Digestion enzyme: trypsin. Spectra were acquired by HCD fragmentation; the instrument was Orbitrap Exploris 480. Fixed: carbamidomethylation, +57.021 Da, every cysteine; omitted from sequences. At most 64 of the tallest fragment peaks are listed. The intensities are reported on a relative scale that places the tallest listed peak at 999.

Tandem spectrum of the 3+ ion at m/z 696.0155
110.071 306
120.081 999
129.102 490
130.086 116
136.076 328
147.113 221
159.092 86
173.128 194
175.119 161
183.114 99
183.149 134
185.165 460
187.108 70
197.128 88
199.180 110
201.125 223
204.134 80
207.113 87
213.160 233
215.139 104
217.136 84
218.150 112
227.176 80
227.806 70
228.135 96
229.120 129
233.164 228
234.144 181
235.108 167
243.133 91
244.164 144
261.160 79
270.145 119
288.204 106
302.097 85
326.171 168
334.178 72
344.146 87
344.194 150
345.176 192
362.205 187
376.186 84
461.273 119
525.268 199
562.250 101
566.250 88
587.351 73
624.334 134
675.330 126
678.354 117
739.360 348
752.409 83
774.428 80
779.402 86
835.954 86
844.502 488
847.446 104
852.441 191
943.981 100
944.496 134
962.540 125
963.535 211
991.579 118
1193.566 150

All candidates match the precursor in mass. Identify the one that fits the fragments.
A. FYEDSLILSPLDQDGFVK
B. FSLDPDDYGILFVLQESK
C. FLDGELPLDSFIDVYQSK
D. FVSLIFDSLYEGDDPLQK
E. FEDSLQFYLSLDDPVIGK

Chosen: C (FLDGELPLDSFIDVYQSK). Series b and y, matched ions: 2 for A, 4 for B, 11 for C, 2 for D and 2 for E.

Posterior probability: 99%
Fragment matches: 147.11 y1; 234.14 y2; 362.21 y3; 525.27 y4; 624.33 y5; 739.36 y6; 852.44 y7; 261.16 b2; 376.19 b3; 562.25 b5; 675.33 b6; 129.10 y1-H2O; 130.09 y1-NH3; 344.19 y3-H2O; 345.18 y3-NH3; 233.16 a2; 302.10 internal DGE; 326.17 internal PLD; 120.08 imm. F; 136.08 imm. Y